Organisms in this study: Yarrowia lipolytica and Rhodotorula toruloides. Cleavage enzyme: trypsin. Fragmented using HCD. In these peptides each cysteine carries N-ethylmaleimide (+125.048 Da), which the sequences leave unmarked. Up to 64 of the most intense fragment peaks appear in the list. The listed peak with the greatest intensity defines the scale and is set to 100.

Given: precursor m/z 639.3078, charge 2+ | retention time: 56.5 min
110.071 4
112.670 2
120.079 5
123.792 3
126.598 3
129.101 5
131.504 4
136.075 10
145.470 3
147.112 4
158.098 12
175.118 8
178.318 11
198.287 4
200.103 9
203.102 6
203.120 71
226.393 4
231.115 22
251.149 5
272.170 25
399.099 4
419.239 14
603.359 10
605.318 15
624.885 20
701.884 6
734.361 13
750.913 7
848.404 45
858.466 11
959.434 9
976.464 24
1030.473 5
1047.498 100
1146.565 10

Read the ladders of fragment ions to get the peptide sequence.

The precursor, m/z 639.3078 with charge state 2+, has neutral mass 1276.601 Da.

The y ions, taken from the C-terminus, build up from water plus a proton (19.018):
y1 175.118: +156.100 = R
y2 272.170: +97.052 = P
y3 419.239: +147.069 = F
y4 605.318: +186.079 = W
y5 734.361: +129.043 = E
y6 848.404: +114.043 = N
y7 976.464: +128.060 = Q
y8 1047.498: +71.034 = A
y9 1146.565: +99.067 = V
From the final y ion to the full peptide (MH+): 131.04 = M

The matched sequence, MVAQNEWFPR, has a theoretical mass of 1276.602 Da.

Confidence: confident
What each peak is: y8 at 1047.498; a2 at 203.120; y6 at 848.404; y2 at 272.170; y7 at 976.464; b2 at 231.115; y4 at 605.318; y3 at 419.239; y5 at 734.361; y9 at 1146.565; internal AQ at 200.103; y7-17 at 959.434; y1 at 175.118; imm(F) at 120.079; y8-17 at 1030.473